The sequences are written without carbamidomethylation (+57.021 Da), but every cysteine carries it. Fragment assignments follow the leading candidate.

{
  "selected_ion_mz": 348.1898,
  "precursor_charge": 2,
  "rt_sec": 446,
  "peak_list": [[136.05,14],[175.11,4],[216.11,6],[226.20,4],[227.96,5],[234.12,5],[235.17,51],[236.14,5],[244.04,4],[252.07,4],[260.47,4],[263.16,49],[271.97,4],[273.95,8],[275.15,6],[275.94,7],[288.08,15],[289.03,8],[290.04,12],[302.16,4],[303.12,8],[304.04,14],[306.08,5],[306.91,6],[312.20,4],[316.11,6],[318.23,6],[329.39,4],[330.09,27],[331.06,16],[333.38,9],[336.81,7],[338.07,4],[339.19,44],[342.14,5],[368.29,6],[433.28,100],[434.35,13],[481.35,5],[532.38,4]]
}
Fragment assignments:
| m/z | ion |
|---|---|
| 433.28 | y5 |
| 532.38 | y6 +V |
| 263.16 | b2 +YV |
| 302.16 | b3-18 |
| 235.17 | a2 |
| 339.19 | parent-18^2+ |
| 434.35 | y5 isotope |
Proposed sequence: YVGTAGK
ID confidence: likely
Could also be: none

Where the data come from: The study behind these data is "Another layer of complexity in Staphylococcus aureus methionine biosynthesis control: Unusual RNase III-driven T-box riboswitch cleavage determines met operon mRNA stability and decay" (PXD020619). The sample originates from Staphylococcus aureus subsp. aureus str. Newman. Conditions of this sample: strain: Newman; material: cells; medium: chemically defined medium without methionine; treatment: methionine addition after methionine deprivation; dose: 10 mM methionine; time: 240 min after methionine addition; method: Orbitrap Elite, label-free. The proteins were cleaved with trypsin. Ion dissociation was performed by CID. Fragment tolerance: 0.5 m/z.